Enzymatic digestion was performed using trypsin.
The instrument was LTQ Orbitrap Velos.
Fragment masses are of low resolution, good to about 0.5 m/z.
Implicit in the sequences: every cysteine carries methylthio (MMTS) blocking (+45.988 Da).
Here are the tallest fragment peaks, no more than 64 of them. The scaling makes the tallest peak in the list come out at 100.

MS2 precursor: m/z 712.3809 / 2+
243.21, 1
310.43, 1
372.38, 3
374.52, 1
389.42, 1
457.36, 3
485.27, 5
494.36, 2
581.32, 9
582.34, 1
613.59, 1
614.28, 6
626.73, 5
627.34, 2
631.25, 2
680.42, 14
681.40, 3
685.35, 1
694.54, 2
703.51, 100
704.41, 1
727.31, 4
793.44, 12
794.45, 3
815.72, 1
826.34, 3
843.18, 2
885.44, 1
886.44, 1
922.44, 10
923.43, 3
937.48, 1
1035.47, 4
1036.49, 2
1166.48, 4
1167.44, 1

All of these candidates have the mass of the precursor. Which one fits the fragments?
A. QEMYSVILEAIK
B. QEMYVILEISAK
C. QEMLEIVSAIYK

QEMLEIVSAIYK, labeled C. b and y ions matched in the spectrum: 3 for A, 3 for B and 11 for C.

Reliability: 99%
Peaks accounted for:
494.36: y_4+
581.32: y_5+ +S
680.42: y_6+ +V
793.44: y_7+ +I
922.44: y_8+ +E
1035.47: y_9+ +L
1166.48: y_10+ +M
485.27: b_4-NH3+
614.28: b_5-NH3+
727.31: b_6-NH3+
826.34: b_7-NH3+
703.51: precursor-H2O++
582.34: y_5+ isotope
681.40: y_6+ isotope
794.45: y_7+ isotope
923.43: y_8+ isotope
1036.49: y_9+ isotope
1167.44: y_10+ isotope